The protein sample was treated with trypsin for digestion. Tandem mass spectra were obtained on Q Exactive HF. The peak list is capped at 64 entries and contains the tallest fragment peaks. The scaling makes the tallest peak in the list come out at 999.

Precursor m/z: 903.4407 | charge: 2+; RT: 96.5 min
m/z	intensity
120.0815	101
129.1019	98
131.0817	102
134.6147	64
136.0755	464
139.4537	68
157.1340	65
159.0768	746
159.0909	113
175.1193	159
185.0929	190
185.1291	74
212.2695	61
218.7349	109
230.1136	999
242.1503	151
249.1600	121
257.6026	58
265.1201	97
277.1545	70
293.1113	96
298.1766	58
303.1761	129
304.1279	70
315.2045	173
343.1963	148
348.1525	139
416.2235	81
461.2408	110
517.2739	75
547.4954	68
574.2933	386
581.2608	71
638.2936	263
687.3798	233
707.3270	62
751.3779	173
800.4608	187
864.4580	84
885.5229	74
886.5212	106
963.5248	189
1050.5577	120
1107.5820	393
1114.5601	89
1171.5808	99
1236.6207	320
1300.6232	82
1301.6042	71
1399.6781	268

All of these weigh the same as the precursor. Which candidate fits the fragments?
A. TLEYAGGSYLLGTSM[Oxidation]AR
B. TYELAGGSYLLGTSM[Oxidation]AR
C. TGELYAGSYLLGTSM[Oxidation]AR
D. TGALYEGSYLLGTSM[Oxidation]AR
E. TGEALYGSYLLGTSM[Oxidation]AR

Candidate D. Ion matches (b and y): 7 for A, 8 for B, 8 for C, 10 for D and 8 for E.

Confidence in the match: 0.99
Marked peaks: 175.1193 y1, 638.2936 y6, 751.3779 y7, 864.4580 y8, 1114.5601 y10, 1171.5808 y11, 1300.6232 y12, 159.0768 b2, 230.1136 b3, 343.1963 b4, 416.2235 y4-CH4SO, 517.2739 y5-CH4SO, 574.2933 y6-CH4SO, 687.3798 y7-CH4SO, 800.4608 y8-CH4SO, 963.5248 y9-CH4SO, 1050.5577 y10-CH4SO, 1107.5820 y11-CH4SO, 1236.6207 y12-CH4SO, 131.0817 a2, 315.2045 a4, 157.1340 int(AL-CO), 185.1291 int(AL), 242.1503 int(GAL), 249.1600 int(LY-CO), 265.1201 int(YE-CO), 277.1545 int(LY), 293.1113 int(YE), 136.0755 imm Y